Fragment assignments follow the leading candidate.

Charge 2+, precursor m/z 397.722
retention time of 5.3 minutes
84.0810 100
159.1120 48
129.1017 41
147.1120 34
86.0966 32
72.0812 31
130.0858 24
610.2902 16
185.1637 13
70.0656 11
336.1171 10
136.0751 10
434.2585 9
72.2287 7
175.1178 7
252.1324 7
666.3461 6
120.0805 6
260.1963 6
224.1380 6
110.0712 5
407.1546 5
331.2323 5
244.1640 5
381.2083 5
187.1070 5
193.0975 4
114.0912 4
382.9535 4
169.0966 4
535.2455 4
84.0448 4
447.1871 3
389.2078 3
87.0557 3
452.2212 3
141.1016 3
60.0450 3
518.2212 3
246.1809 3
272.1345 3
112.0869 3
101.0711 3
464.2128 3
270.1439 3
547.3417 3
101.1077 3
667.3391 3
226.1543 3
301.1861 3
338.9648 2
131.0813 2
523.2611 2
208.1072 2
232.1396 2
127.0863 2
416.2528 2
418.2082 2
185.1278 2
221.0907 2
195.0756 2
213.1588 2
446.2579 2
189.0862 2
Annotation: y(1)+ +K = 147.1120, y(2)+ +L = 260.1963, y(3)+ +A = 331.2323, y(4)+ +D = 446.2579, y(6)+ +GY = 666.3461, b(4)+ = 464.2128, b(5)+ +A = 535.2455, y(1)-H2O+ = 129.1017, y(1)-NH3+ = 130.0858, b(2)-NH3+ = 169.0966, b(4)-NH3+ = 447.1871, b(5)-NH3+ = 518.2212, a(1)+ = 101.1077, precursor-NH3++ = 389.2078, internal-GYD = 336.1171, internal-GYDA = 407.1546, imm K-NH3 = 84.0810, imm L/I = 86.0966, imm Y = 136.0751
Sequence: KGYDALK (0.99)
Mods: none | Theoretical neutral mass: 793.4334 Da | Cleavages seen: 5 of 6 | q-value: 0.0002 | Organism: Nitrospira moscoviensis | Observed mass: 793.429 Da

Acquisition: The sample was prepared from Nitrospira moscoviensis. Enzymatic digestion was performed using trypsin. Spectra from Q Exactive.